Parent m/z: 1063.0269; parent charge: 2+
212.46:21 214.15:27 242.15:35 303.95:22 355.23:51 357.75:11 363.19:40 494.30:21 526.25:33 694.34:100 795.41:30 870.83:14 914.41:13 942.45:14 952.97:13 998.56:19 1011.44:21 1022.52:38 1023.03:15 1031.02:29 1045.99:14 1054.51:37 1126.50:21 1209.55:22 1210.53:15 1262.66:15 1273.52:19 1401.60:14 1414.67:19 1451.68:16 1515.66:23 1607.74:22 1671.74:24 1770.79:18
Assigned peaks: y3 +SEK (363.19) | y4 +Y (526.25) | y6 +PA (694.34) | y9 +STE (1011.44) | y10 +D (1126.50) | y11 +M[Oxidation] (1273.52) | y12 +K (1401.60) | y13 +N (1515.66) | y15 +GV (1671.74) | y16 +V (1770.79) | y17^2+ +I (942.45) | b2 +QL (242.15) | b3 +I (355.23) | y15-CH4SO (1607.74) | b5-NH3 (494.30) | b13-NH3 (1414.67) | a2 (214.15) | p-CH4SO^2+ (1031.02) | p-NH3^2+ (1054.51)
Peptide call: QLIVGVNKM[Oxidation]DSTEPAYSEK - near certain, 99%
Mods: oxidation on M9
Calculated mass: 2124.0409 Da
Explained intensity: 67%
Protein: Elongation factor 1-alpha 2 (Eef1a2, P62631)
Residues: 147-165
Taxon: Mus musculus
Observed mass: 2124.039 Da

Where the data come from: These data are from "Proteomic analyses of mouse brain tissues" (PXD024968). The sample comes from Mus musculus. Protease used: trypsin. The peptide ions were fragmented by HCD; the mass spectrometer was Q Exactive HF.